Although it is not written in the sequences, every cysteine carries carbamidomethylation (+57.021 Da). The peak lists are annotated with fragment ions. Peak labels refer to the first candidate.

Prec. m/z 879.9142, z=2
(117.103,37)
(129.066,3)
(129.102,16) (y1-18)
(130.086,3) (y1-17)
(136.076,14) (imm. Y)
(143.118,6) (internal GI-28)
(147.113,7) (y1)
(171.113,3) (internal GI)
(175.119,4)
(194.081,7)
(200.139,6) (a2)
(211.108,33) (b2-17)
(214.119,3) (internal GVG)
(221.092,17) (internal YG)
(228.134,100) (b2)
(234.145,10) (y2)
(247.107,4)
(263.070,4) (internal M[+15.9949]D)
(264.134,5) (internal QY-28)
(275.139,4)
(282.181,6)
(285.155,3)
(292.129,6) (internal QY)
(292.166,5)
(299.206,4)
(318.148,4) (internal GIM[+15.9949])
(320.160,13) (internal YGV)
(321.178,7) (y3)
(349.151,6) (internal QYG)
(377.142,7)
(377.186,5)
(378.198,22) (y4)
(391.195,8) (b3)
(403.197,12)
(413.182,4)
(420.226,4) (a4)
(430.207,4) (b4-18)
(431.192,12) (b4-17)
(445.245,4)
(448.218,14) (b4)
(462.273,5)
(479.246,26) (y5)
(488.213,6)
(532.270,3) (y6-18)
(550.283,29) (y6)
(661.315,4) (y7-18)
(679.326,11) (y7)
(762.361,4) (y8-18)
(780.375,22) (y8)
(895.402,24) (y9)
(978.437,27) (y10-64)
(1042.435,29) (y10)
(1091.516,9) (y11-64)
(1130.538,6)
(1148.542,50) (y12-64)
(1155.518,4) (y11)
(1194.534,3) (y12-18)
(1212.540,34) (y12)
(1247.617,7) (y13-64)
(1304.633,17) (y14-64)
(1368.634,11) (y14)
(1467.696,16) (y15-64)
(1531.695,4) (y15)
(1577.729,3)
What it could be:
1) VQYGVGIM[+15.9949]DTEATGSSK, high
PTMs: oxidation on M8
Chemical formula: C73H119N19O29S
Monoisotopic mass: 1757.8142 Da
Mass error: -0.2 ppm
Matched intensity: 84%
Backbone bonds with an ion: 15 of 16
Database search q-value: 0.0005
Residues whose order the peaks leave open: V1-Q2

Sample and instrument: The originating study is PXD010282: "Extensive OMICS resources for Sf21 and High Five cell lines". Organisms in this study: Spodoptera frugiperda and Trichoplusia ni. The sample: strain: Sf21; material: cells; extract: tryptic peptides, high pH reversed-phase prefractionated; method: MaxQuant Andromeda peak list, HCD FTMS. Protease used: trypsin. Processing: isotope clusters collapsed and converted to charge 1; other peaks left as measured.